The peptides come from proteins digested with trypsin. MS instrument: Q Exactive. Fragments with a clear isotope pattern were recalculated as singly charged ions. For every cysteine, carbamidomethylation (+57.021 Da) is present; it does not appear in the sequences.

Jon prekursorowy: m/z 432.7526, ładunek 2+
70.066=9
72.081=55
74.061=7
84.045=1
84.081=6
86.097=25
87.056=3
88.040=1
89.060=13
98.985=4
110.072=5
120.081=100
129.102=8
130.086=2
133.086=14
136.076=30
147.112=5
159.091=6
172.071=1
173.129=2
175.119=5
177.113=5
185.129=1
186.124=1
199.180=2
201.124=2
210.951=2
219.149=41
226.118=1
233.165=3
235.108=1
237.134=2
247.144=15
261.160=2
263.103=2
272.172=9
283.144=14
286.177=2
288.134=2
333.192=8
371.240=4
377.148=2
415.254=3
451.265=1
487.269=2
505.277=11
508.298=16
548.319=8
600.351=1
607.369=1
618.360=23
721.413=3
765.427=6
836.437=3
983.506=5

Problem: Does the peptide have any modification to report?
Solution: No.

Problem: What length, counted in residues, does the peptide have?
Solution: Length: 7 residues.

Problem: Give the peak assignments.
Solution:
147.112,y1 +K
333.192,y2 +W
505.277,y4 +AT
618.360,y5 +L
765.427,y6 +F
247.144,b2 +VF
129.102,y1-H2O
130.086,y1-NH3
487.269,y4-H2O
600.351,y5-H2O
219.149,a2
185.129,internal-LA
233.165,internal-FL-CO
261.160,internal-FL
286.177,internal-LAT
288.134,internal-TW
72.081,imm. V
74.061,imm. T
84.081,imm. K-NH3
86.097,imm. L/I
120.081,imm. F
159.091,imm. W

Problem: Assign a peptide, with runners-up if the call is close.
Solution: VFLATWK, probable

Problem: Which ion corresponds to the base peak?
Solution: m/z 120.081 is due to imm. F, that is, the immonium ion of phenylalanine.